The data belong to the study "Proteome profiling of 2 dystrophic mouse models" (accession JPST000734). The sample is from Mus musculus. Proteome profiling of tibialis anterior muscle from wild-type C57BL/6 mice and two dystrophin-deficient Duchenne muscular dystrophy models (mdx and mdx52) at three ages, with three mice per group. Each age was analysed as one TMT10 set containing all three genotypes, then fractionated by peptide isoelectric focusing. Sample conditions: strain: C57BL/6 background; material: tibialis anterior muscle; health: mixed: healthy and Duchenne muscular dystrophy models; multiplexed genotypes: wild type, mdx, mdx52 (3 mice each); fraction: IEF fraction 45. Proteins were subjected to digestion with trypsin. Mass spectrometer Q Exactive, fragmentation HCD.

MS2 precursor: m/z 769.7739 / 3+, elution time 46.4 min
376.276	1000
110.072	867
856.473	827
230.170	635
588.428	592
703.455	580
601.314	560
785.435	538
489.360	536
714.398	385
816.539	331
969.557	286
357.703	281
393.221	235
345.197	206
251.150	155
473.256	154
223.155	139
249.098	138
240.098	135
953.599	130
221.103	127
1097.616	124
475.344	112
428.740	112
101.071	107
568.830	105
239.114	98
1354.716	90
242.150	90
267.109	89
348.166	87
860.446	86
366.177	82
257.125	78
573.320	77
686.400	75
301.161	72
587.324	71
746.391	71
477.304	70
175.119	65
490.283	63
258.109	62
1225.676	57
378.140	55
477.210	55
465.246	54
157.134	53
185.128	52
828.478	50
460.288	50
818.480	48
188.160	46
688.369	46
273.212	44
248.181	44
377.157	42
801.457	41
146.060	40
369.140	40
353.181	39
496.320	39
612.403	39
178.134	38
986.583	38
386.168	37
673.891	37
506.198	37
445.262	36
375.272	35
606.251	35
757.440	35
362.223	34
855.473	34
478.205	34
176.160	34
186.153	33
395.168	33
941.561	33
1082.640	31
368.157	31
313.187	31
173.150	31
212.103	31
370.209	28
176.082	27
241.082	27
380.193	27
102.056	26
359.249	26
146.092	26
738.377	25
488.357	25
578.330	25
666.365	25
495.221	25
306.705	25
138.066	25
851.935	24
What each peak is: {"y1": 376.276, "y2": 489.360, "y3": 588.428, "y4": 703.455, "y5": 816.539, "y6": 953.599, "y6^2": 477.304, "y7": 1082.640, "b1": 345.197, "b2": 473.256, "b3": 601.314, "b4": 714.398, "b5": 785.435, "b6": 856.473, "b7": 969.557, "b8": 1097.616, "b9": 1225.676, "b10": 1354.716, "b11^2": 746.391, "b13^2": 860.446, "y1-NH3": 359.249, "b13-NH3^2": 851.935, "a2": 445.262, "a3": 573.320, "a4": 686.400, "a5": 757.440, "a6": 828.478, "a7": 941.561, "int. LA-CO": 157.134, "int. LA": 185.128, "int. HL-CO": 223.155, "int. EH-CO": 239.114, "int. QE-H2O": 240.098, "int. QL": 242.150, "int. EH-H2O": 249.098, "int. HL": 251.150, "int. QQ": 257.125, "int. QE": 258.109, "int. EH": 267.109, "int. QLA": 313.187, "int. HLD": 366.177, "int. QQE-H2O": 368.157, "int. QQL": 370.209, "int. QEH-H2O": 377.157, "int. EHL": 380.193, "int. QQE": 386.168, "int. QEH": 395.168, "int. HLDV": 465.246, "int. EHLD": 495.221, "immonium Q": 101.071, "immonium E": 102.056, "immonium H": 110.072, "cleaved tag": 230.170}
Proposed sequence: [TMT6plex]-DQQLAALQQEHLDVIK[TMT6plex]
Conf.: 99%
Could also be: nothing close
Formula: C96[13C]8H173N25[15N]2O31
Precursor mass error: -0.1 ppm
Backbone bonds with an ion: 15 of 15
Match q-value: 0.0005
Source protein: Golgin subfamily A member 3 (Golga3, P55937)
Residues: 705-720
Precursor neutral mass: 2306.300 Da